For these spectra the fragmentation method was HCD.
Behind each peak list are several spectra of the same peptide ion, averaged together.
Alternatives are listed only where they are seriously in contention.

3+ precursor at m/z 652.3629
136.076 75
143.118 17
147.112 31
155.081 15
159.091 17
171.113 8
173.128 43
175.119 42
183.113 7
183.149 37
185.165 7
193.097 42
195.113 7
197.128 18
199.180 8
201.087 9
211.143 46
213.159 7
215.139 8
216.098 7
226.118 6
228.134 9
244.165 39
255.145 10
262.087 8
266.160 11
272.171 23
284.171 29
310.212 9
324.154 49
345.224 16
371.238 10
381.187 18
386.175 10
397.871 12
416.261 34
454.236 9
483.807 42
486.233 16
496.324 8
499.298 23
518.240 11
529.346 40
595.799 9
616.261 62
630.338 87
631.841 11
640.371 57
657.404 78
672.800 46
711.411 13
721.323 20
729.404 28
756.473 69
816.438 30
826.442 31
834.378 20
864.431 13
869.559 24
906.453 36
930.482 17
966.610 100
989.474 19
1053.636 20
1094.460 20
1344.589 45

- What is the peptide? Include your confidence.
  M[Oxidation]NKQPSSLSPLVQLAGIR - 0.99

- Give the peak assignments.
  - y1, 175.119
- b2, 262.087
- internal PLV, 310.212
- y3, 345.224
- b7-H2O++, 386.175
- y4, 416.261
- b4-CH4SO, 454.236
- y9++, 483.807
- b9-H2O++, 486.233
- b4, 518.240
- y5, 529.346
- y6, 657.404
- y7, 756.473
- y8, 869.559
- y9, 966.610
- b9, 989.474
- y10, 1053.636

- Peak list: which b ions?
  b2, b4 and b9.